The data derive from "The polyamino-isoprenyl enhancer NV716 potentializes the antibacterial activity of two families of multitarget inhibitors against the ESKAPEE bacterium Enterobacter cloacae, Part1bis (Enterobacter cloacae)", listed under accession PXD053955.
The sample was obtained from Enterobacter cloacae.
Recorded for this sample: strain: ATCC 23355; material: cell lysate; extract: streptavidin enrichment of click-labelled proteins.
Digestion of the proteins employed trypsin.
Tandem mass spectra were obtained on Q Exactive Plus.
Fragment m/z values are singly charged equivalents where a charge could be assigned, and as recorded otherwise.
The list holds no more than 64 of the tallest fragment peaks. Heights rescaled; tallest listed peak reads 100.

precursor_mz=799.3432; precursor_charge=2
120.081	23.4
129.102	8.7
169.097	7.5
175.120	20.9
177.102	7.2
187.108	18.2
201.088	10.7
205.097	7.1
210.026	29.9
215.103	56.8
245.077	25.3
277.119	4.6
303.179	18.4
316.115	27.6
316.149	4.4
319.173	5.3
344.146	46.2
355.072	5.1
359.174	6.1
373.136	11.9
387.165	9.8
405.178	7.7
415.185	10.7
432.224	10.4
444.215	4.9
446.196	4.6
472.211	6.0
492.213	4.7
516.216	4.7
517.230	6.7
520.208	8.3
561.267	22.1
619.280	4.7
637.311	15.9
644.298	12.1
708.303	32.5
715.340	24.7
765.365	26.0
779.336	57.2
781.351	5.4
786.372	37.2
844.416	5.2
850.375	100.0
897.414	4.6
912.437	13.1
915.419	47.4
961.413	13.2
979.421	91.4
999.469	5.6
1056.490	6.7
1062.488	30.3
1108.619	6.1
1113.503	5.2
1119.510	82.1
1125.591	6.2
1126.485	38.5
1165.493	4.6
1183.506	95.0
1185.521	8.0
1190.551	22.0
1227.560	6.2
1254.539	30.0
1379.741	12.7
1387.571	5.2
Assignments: {"120.081": "Imm-F", "175.120": "y1", "177.102": "GF-CO internal", "187.108": "a2", "201.088": "EA internal", "205.097": "GF internal", "215.103": "b2", "245.077": "DE internal", "277.119": "FE internal", "303.179": "y2", "316.115": "DEA internal", "316.149": "a3", "344.146": "b3", "373.136": "DEAG internal", "405.178": "EAGF internal", "415.185": "b4", "432.224": "y3", "472.211": "b5", "561.267": "y4", "619.280": "b6", "644.298": "y5-CH4SO", "708.303": "y5", "715.340": "y6-CH4SO", "779.336": "y6", "786.372": "y7-CH4SO", "850.375": "y7", "915.419": "y8-CH4SO", "961.413": "y8-H2O", "979.421": "y8", "1062.488": "y9-CH4SO", "1119.510": "y10-CH4SO", "1126.485": "y9", "1165.493": "y10-H2O", "1183.506": "y10", "1190.551": "y11-CH4SO", "1254.539": "y11"}
Top hit: VDEAGFEAAM(+15.99)EEQR - 99%
Chemical formula: C65H100N18O27S
Calculated monoisotopic mass: 1596.6726 Da
Precursor error: -0.5 ppm
Backbone bonds with an ion: 12 of 13
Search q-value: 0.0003
From protein: Alanine--tRNA ligase (alaS, A0A7H8UDQ4)
Protein's organism: Enterobacter cloacae
Observed mass: 1596.672 Da
Order not fixed by the main ion series: V1-D2